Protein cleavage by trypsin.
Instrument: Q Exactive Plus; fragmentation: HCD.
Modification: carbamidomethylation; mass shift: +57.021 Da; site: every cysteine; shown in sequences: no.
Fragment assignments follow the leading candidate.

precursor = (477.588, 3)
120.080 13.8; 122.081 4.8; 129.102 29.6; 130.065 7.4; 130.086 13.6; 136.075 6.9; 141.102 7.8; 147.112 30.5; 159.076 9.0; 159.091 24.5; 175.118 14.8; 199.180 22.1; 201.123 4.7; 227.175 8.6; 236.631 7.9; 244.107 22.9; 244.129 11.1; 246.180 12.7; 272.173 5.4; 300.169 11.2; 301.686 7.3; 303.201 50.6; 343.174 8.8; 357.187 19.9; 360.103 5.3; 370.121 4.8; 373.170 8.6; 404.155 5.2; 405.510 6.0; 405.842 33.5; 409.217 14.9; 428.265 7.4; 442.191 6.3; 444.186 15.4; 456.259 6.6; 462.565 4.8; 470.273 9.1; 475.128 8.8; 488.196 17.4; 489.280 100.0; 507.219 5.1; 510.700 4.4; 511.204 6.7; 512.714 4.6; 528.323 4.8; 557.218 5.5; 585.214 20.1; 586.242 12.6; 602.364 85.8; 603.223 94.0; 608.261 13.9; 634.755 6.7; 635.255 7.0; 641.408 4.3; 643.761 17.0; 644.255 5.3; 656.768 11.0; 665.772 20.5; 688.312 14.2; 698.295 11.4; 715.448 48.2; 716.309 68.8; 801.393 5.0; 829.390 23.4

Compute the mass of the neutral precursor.
That works out to 1429.742 Da: (m/z − 1.00728) × 3.

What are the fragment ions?
147.112 [y1], 246.180 [y2], 303.201 [y3], 489.280 [y4], 602.364 [y5], 301.686 [y5^2+], 715.448 [y6], 244.129 [b2], 373.170 [b3], 488.196 [b4], 603.223 [b5], 716.309 [b6], 829.390 [b7], 129.102 [y1-H2O], 130.086 [y1-NH3], 236.631 [y4-NH3^2+], 585.214 [b5-H2O], 698.295 [b6-H2O], 688.312 [a6], 801.393 [a7], 199.180 [internal IL-CO], 227.175 [internal IL], 244.107 [internal WG], 272.173 [internal IW-CO], 300.169 [internal IW], 343.174 [internal WGV], 360.103 [internal DED], 456.259 [internal IWGV], 470.273 [internal LIWG], 475.128 [internal DEDD], 159.091 [imm(W)]

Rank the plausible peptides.
  KDEDDILIWGVK (confidence 99%)